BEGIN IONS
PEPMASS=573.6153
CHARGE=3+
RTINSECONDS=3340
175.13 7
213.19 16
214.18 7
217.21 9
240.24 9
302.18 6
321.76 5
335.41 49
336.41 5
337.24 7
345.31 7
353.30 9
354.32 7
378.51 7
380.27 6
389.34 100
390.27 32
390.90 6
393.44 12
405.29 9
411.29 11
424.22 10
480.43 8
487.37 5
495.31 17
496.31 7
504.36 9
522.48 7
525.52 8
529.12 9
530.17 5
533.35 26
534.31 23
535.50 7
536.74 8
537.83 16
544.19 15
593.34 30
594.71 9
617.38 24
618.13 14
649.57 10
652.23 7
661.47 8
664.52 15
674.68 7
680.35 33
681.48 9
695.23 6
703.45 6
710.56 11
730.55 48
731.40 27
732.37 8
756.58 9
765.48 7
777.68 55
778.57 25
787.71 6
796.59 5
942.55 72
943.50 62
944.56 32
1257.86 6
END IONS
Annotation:
| m/z | ion |
|---|---|
| 533.35 | y4 |
| 680.35 | y5 |
| 777.68 | y6 |
| 389.34 | y6^2 |
| 495.31 | y8^2 |
| 710.56 | y12^2 |
| 617.38 | b5 |
| 730.55 | b6 |
| 942.55 | b8 |
| 380.27 | b3-17 |
| 405.29 | b7-18^2 |
| 649.57 | b11-18^2 |
| 681.48 | y5 isotope |
| 731.40 | b6 isotope |
| 778.57 | y6 isotope |
Putative IDs:
* C(+39.99)RPGYLPDPFETRK (confidence 70%)

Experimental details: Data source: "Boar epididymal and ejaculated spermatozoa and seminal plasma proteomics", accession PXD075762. The sample was obtained from Sus scrofa domesticus. Sample conditions: strain: Pietrain; material: epididymal spermatozoa; health: mature fertile; fraction: gel band 16; extract: SDS extraction, SDS-PAGE in-gel tryptic digest. Proteins were proteolysed with trypsin. Acquired on LTQ Orbitrap Velos with CID. Low-resolution MS/MS; allow 0.5 m/z on fragment masses.